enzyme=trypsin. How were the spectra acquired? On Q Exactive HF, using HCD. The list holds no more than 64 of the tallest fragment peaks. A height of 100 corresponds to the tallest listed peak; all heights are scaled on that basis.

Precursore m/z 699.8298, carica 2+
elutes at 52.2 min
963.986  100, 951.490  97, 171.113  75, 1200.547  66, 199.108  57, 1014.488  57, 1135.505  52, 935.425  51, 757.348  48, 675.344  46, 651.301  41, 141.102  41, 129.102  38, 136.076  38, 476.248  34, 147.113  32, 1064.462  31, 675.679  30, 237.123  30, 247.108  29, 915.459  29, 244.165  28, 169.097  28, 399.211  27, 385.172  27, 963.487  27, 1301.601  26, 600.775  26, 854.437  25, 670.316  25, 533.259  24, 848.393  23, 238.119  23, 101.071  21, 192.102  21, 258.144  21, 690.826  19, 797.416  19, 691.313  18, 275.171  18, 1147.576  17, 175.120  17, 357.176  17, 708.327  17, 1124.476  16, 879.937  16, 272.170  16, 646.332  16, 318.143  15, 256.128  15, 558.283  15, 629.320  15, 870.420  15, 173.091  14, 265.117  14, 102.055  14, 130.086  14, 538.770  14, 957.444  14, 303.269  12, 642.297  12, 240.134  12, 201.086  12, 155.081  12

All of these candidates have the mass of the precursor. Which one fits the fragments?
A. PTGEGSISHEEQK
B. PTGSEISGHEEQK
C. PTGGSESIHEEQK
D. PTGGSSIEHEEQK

The answer is A, PTGEGSISHEEQK.

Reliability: confident, 99%
Assignments:
147.113: y1 +K
275.171: y2 +Q
533.259: y4 +EE
670.316: y5 +H
757.348: y6 +S
870.420: y7 +I
1014.488: y9 +GS
1200.547: y11 +GE
600.775: y11²⁺
1301.601: y12 +T
651.301: y12²⁺
199.108: b2 +PT
256.128: b3 +G
385.172: b4 +E
1124.476: b11
129.102: y1-H2O
130.086: y1-NH3
258.144: y2-NH3
238.119: b3-H2O
848.393: b9-H2O
171.113: a2
357.176: a4
690.826: precursor-H2O²⁺
691.313: precursor-NH3²⁺
101.071: immonium Q
102.055: immonium E